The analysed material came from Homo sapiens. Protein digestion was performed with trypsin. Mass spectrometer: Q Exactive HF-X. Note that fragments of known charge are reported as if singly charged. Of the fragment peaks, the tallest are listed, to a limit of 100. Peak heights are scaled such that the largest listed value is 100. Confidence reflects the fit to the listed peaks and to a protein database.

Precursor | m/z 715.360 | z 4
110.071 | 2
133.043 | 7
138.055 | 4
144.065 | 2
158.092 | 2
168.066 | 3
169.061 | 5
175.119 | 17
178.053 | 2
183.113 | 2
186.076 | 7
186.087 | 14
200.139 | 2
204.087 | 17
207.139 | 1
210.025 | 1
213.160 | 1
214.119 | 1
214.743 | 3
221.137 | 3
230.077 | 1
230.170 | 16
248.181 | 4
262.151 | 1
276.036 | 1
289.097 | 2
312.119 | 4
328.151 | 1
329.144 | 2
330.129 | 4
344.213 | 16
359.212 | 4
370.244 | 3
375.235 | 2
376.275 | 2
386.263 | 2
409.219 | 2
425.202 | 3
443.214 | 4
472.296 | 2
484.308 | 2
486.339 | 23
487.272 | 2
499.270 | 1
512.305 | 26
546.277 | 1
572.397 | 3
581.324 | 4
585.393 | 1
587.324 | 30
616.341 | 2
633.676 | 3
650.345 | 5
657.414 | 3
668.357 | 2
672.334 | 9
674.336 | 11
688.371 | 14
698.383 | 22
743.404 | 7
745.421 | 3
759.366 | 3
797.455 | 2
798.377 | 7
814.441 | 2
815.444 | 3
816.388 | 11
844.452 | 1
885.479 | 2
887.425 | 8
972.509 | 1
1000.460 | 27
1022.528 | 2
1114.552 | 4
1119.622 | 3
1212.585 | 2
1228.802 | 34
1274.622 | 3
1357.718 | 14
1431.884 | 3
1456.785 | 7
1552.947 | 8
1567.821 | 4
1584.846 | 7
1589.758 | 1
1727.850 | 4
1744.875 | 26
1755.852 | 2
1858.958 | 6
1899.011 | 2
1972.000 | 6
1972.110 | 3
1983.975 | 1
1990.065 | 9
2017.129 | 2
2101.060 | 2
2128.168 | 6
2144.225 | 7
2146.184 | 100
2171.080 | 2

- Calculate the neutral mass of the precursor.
  Taking the proton mass 1.00728 off the m/z and then multiplying by 4 gives 2857.411 Da.

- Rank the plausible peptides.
  [+229.1629]-NPAC[+57.0215]SGANIC[+57.0215]QVK[+229.1629]PNDQHFSR, probability 99%

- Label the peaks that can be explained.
  1000.460: y8, 512.305: b3, 1744.875: y12, 175.119: y1, 344.213: b1, 230.170: cleaved tag, 1357.718: y9, 674.336: y5, 816.388: b6, 672.334: b4, 887.425: b7, 1584.846: y11, 1456.785: y10, 798.377: b6-H2O, 133.043: immonium C(cam), 1858.958: b13, 1972.000: y14, 1114.552: b9, 1567.821: y11-NH3, 1727.850: y12-NH3, 745.421: int. C[+57.0215]QVK[+229.1629], 759.366: b5, 158.092: y1-NH3, 484.308: a3, 110.071: immonium H, 409.219: y3, 585.393: int. QVK[+229.1629], 546.277: y4, 262.151: y2

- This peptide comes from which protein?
  Cation-independent mannose-6-phosphate receptor (IGF2R, P11717), residues 2185 to 2205.

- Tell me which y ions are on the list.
  y1, y2, y3, y4, y5, y8, y9, y10, y11, y12 and y14.

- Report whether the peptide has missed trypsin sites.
  None were missed.